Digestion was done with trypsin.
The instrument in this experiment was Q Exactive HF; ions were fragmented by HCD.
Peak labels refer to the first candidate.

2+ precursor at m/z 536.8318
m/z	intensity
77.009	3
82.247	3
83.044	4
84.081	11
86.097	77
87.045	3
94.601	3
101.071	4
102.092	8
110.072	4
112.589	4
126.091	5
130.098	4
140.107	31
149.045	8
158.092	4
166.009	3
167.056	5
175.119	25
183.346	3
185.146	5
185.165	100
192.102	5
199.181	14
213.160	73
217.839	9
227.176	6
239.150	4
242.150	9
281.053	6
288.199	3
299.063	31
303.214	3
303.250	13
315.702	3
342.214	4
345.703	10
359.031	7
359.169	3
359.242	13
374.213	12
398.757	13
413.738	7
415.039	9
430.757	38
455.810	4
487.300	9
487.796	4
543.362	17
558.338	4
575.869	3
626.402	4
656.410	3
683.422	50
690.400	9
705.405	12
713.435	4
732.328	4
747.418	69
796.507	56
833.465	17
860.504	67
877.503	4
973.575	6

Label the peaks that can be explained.
185.17: a2
86.10: Imm-L/I
213.16: b2
747.42: y5
860.50: y6
796.51: y6-CH4SO
683.42: y5-CH4SO
430.76: y6 2+
175.12: y1
543.36: y3
199.18: int LL-CO
359.24: y2
398.76: y6-CH4SO 2+
374.21: y5 2+
345.70: y4 2+
690.40: y4
487.30: y7 2+
227.18: int LL
342.21: y2-NH3
626.40: y4-CH4SO
158.09: y1-NH3

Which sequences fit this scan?
VLLGM(+15.99)K(+56.03)K(+56.03)R (confidence 0.90)

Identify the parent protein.
Oxidized purine nucleoside triphosphate hydrolase (NUDT1, P36639), residues 18 to 25.

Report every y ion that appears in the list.
y1, y2, y3, y4, y5, y6 and y7.

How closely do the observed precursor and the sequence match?
Error in ppm: +1.5 (calculated m/z 536.8310).